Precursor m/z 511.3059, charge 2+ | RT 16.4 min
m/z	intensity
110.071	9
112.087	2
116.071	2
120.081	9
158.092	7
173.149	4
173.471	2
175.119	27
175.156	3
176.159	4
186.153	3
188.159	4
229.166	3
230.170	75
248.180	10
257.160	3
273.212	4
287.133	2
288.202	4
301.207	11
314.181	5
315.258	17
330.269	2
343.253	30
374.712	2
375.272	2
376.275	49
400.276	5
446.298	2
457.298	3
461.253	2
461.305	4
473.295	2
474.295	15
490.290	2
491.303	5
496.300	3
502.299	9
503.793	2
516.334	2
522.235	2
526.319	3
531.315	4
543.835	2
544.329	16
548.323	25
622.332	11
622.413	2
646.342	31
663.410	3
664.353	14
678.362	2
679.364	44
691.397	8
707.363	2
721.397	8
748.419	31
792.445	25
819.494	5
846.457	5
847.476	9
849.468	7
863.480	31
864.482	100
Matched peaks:
m/z 112.087: imm. R-NH3
m/z 120.081: imm. F
m/z 158.092: y1-NH3
m/z 175.119: y1
m/z 230.170: tag ion
m/z 257.160: y2-NH3
m/z 273.212: a1
m/z 301.207: b1
m/z 314.181: y3-NH3
m/z 400.276: b2
m/z 457.298: b3
m/z 461.253: y4-NH3
m/z 502.299: precursor-H2O^2+
m/z 516.334: a4
m/z 526.319: b4-H2O
m/z 544.329: b4
m/z 622.332: y6
m/z 691.397: b5
m/z 721.397: y7
m/z 748.419: b6
Peptide call: (tmt)-AVGSFGVR [90%]
Molecular formula: C43[13C]4H77N12[15N]O12; Calculated monoisotopic mass: 1020.5919 Da; Measured neutral mass: 1020.597 Da; Residues whose order the peaks leave open: none

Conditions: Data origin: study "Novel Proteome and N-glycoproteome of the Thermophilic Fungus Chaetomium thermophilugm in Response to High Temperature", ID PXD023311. Species of origin: Thermochaetoides thermophila. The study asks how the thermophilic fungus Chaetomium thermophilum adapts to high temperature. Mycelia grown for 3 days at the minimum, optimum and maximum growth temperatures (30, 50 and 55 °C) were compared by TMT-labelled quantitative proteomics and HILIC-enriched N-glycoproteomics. The sample: strain: CGMCC 3.17990; material: mycelium; medium: CCM medium; time: 3 days growth; temperature: 30, 50 and 55 °C mixed in one TMT set; fraction: 7. For digestion, trypsin was used. Measured on Q Exactive Plus (HCD).